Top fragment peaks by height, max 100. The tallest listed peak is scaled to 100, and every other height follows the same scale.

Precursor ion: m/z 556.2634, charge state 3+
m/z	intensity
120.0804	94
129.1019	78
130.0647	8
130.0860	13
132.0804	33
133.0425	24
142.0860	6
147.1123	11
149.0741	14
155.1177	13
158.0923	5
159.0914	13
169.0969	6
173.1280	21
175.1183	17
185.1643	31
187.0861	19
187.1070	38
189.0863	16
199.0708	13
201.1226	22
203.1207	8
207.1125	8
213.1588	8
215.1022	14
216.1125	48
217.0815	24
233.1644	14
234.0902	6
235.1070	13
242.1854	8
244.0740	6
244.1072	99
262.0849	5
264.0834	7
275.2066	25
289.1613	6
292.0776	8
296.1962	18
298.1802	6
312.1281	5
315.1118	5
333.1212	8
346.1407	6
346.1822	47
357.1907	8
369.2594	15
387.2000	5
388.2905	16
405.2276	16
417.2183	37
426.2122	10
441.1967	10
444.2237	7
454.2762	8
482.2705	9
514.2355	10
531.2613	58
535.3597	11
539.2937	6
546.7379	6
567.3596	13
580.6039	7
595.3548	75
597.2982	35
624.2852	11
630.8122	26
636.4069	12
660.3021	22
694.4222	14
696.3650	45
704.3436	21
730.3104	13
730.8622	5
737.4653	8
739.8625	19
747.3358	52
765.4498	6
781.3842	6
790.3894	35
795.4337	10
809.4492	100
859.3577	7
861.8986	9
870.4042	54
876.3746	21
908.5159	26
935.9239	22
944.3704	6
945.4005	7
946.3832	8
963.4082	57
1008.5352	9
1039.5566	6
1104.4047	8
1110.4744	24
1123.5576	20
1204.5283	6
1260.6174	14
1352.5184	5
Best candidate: GWLSLFSESENAGNR
P(correct): 99%
Theoretical neutral mass: 1665.7747 Da | Share of listed intensity explained: 35% | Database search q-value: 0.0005 | Taxon: Nitrososphaera viennensis | Neutral mass: 1665.768 Da | Residues whose order the peaks leave open: G1-W2
Peak annotations:
y1 175.1183
y2 289.1613
y3 346.1822
y4 417.2183
y5 531.2613
y6 660.3021
y7 747.3358
y8 876.3746
y9 963.4082
y10 1110.4744
b2 244.1072
b3 357.1907
b4 444.2237
y1-NH3 158.0923
y5-NH3 514.2355
y7-NH3 730.3104
y8-NH3 859.3577
y9-H2O 945.4005
y9-NH3 946.3832
y10-H2O²⁺ 546.7379
b4-H2O 426.2122
b5-H2O 539.2937
a2 216.1125
int WLS 387.2000
F immonium 120.0804
W immonium 159.0914
Probably mixed in: LVRPEVDVMC(cam)TAFHDNEETFLKK, 5+, precursor 556.47. Ions: y1 147.1123, b2 213.1588, y2 275.2066, b3 369.2594, y3 388.2905, y4 535.3597, b5 595.3548, y5 636.4069, b6 694.4222, y6 765.4498, b7 809.4492, b8 908.5159, y8 1008.5352, b9 1039.5566, y9 1123.5576, y10 1260.6174

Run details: The biological source of the sample is Nitrososphaera viennensis EN76. Experimental condition: strain: EN76; material: membrane protein complex (ammonia monooxygenase band); treatment: DSSO cross-linking; medium: freshwater medium with ammonium chloride and pyruvate, continuous culture; extract: DDM membrane extract, BN-PAGE band 7. The protein sample was treated with trypsin for digestion. Note that the data were acquired on Q Exactive HF with HCD fragmentation.